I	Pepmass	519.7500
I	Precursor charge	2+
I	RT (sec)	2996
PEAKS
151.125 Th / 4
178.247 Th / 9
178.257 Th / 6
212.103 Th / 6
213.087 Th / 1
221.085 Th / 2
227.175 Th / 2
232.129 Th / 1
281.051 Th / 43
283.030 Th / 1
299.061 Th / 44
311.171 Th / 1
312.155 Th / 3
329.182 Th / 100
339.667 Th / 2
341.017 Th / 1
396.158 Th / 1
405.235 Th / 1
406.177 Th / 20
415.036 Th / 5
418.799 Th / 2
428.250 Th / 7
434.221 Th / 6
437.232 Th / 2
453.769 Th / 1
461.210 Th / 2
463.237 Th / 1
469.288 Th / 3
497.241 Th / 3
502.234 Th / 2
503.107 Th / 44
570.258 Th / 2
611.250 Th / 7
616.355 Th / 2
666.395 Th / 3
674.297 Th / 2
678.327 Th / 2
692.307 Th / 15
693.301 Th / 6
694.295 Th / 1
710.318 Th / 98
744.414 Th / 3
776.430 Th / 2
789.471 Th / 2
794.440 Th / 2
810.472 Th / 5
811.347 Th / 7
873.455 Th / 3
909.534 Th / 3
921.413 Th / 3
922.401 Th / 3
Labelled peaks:
- 232.129: y2 +NV
- 329.182: y3 +P
- 428.250: y4 +V
- 396.158: b3 +FM(+15.99)T
- 611.250: b5 +TN
- 710.318: b6 +V
- 921.413: b8 +PN
- 311.171: y3-H2O
- 312.155: y3-NH3
- 692.307: b6-H2O
- 212.103: int PN
Best hit: FM(+15.99)TTNVPNV, probability 99%
Modifications: oxidation on M2; Elemental formula: C45H71N11O15S; Monoisotopic mass: 1037.4852 Da; Mass error: +0.3 ppm; Protein match: Alpha-adducin (ADD1, P35611); Residues: 97-105; Organism: Homo sapiens

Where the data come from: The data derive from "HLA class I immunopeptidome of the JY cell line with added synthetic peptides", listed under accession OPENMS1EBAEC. Sample species: Homo sapiens. The sample: strain: JY cell line. Enzyme: none (no digestion step). Peptides were fragmented with CID.